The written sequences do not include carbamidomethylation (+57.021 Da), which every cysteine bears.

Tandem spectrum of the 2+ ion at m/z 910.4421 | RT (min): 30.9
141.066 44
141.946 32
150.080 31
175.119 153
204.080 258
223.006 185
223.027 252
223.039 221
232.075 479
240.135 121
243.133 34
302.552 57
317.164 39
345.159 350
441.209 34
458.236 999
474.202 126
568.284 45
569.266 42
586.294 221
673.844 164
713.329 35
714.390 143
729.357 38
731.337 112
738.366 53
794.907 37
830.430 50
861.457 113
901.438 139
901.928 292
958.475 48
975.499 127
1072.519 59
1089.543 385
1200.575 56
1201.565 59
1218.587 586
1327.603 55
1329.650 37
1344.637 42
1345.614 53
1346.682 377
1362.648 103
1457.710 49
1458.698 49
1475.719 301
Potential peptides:
  CAIEKENNFKQPGER, 99%
Molecular formula: C76H122N24O26S
Monoisotopic mass: 1818.8683 Da
Mass error: +0.7 ppm
Bond coverage: 12 of 14
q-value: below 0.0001
Neutral mass: 1818.870 Da
Residues whose order the peaks leave open: P12-E14
Labelled peaks:
y1 +R 175.119
y4 +PGE 458.236
y5 +Q 586.294
y6 +K 714.390
y7 +F 861.457
y8 +N 975.499
y9 +N 1089.543
y10 +E 1218.587
y11 +K 1346.682
y11 2+ 673.844
y12 +E 1475.719
y12 2+ 738.366
y13 2+ +I 794.907
y14 2+ +A 830.430
b2 +CA 232.075
b3 +I 345.159
b4 +E 474.202
b6 +KE 731.337
b11 1362.648
y4-NH3 441.209
y5-H2O 568.284
y5-NH3 569.266
y8-NH3 958.475
y9-NH3 1072.519
y10-H2O 1200.575
y10-NH3 1201.565
y11-NH3 1329.650
y12-H2O 1457.710
y12-NH3 1458.698
y12-H2O 2+ 729.357
b6-H2O 713.329
b11-H2O 1344.637
b11-NH3 1345.614
a2 204.080
a3 317.164
prec-H2O 2+ 901.438
prec-NH3 2+ 901.928
internal IE 243.133

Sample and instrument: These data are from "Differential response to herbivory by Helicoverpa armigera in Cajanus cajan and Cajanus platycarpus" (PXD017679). The biological material was derived from Cajanus cajan. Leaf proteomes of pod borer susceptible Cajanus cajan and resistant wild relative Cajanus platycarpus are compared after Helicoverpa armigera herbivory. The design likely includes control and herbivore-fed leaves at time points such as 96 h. Conditions of this sample: material: leaf. Enzyme: trypsin. Mass spectrometer used: Q Exactive HF.